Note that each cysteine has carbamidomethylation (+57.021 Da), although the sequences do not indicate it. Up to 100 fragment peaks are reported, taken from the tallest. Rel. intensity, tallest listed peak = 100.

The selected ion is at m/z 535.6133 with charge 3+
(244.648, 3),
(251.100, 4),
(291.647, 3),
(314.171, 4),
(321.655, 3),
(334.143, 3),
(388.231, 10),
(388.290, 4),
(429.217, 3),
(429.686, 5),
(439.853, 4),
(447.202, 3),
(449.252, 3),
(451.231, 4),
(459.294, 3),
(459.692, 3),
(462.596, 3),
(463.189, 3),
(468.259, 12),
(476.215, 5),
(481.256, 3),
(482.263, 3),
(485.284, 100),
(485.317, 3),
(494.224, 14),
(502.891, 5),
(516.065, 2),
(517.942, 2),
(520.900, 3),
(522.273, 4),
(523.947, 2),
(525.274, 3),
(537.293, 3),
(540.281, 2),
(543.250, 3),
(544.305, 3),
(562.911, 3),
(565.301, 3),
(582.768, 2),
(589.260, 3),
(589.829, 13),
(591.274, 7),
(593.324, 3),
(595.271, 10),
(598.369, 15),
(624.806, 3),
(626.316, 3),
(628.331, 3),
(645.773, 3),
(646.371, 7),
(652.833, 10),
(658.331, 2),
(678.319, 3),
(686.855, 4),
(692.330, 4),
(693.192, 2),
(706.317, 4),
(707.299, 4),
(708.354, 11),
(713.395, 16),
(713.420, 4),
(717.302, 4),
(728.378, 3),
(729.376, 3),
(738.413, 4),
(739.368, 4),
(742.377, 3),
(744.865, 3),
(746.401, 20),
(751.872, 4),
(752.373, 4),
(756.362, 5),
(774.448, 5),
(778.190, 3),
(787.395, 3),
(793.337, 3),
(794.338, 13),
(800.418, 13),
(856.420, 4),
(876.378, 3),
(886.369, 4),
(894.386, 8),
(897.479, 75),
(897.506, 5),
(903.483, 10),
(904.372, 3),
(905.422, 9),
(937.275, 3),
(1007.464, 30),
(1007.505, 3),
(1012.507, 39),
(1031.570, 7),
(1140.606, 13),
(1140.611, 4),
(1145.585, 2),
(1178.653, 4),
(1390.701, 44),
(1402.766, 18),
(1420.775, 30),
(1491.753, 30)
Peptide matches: {"LTSYKDPSDIPNVR": "99%"}
Modifications: none; Precursor mass error: -1.6 ppm; Share of listed intensity explained: 53%; Cleavages seen: 10 of 13; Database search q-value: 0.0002; Measured neutral mass: 1603.818 Da; Order not shown by the fragments: S3-Y4, N12-R14
Assignments: y3 388.231, y8^2+ 449.252, y4-NH3 468.259, y4 485.284, int. SYKD 494.224, b5 593.324, y5 598.369, y12-H2O^2+ 686.855, b6 708.354, y6 713.395, b7-H2O 787.395, y7 800.418, y8 897.479, b9 1007.464, y9 1012.507, y10 1140.606, y12 1390.701, y13 1491.753

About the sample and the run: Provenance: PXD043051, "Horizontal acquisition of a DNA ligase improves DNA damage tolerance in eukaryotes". Species sampled: Adineta vaga. Sample details: material: whole animal soluble protein extract. The peptides come from proteins digested with trypsin. Which instrument? timsTOF Pro.